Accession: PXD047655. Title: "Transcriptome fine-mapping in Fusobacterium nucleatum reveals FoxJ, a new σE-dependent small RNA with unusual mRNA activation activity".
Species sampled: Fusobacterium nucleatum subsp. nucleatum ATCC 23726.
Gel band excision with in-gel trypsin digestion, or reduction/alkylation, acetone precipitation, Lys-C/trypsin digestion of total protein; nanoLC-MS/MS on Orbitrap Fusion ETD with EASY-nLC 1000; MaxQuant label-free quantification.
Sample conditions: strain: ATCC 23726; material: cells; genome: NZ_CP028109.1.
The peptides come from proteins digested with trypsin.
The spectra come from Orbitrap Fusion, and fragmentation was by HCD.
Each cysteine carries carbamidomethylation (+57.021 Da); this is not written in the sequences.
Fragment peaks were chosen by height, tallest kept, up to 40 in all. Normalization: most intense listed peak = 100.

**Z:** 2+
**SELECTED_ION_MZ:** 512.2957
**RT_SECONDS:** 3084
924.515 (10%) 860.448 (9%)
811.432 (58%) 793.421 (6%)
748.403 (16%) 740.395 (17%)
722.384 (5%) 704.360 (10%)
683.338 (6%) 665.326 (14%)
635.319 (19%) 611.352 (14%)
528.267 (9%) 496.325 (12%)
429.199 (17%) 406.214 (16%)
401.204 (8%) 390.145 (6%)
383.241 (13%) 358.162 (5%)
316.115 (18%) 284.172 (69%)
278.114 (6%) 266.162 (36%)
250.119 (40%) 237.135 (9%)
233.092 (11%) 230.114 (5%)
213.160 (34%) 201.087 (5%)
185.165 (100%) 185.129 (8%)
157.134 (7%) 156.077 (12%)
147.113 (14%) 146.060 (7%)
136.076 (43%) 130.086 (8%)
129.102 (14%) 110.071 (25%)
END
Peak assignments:
| m/z | ion |
|---|---|
| 110.071 | imm H |
| 129.102 | y1-H2O+ |
| 130.086 | y1-NH3+ |
| 147.113 | y1+ |
| 157.134 | int LA-CO |
| 185.129 | int LA |
| 185.165 | a2+ |
| 201.087 | int AE |
| 213.160 | b2+ |
| 237.135 | int VH |
| 266.162 | y2-H2O+ |
| 284.172 | y2+ |
| 316.115 | int AED |
| 358.162 | int EDL |
| 383.241 | y3+ |
| 429.199 | int LAED |
| 496.325 | y4+ |
| 528.267 | b5+ |
| 611.352 | y5+ |
| 722.384 | y6-H2O+ |
| 740.395 | y6+ |
| 793.421 | y7-H2O+ |
| 811.432 | y7+ |
| 924.515 | y8+ |
Call: VLAEDLVHK
Confidence in the match: 99%
Modified residues: none; Elemental formula: C46H78N12O14; Theoretical neutral mass: 1022.5760 Da; Mass error: +0.8 ppm; Protein: DNA-directed RNA polymerase subunit beta' (rpoC, Q8RHI7); Neutral mass: 1022.577 Da; Order not fixed by the main ion series: none